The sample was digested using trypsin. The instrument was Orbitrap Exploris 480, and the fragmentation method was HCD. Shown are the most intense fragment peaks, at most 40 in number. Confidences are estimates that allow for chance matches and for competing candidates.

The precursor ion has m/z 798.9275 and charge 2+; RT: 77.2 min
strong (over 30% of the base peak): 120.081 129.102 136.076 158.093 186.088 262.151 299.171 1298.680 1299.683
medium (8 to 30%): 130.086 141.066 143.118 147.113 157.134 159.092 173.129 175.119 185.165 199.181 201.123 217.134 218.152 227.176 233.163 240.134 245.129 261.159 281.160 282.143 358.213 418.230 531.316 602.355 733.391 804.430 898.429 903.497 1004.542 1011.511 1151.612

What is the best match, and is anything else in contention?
{"NAIFFTVAMAIAEAK": "confident"}

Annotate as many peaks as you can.
| m/z | ion |
|---|---|
| 120.081 | imm F |
| 129.102 | y_1-18 |
| 130.086 | y_1-17 |
| 147.113 | y_1 |
| 158.093 | a_2 |
| 186.088 | b_2 |
| 201.123 | y_2-17 |
| 218.152 | y_2 |
| 233.163 | IF-28 internal |
| 261.159 | IF internal |
| 281.160 | b_3-18 |
| 282.143 | b_3-17 |
| 299.171 | b_3 |
| 418.230 | y_4 |
| 531.316 | y_5 |
| 602.355 | y_6 |
| 733.391 | y_7 |
| 804.430 | y_8 |
| 903.497 | y_9 |
| 1004.542 | y_10 |
| 1151.612 | y_11 |
| 1298.680 | y_12 |
| 1299.683 | y_12 M+1 |

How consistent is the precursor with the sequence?
+1.4 ppm, based on a calculated m/z of 798.9264.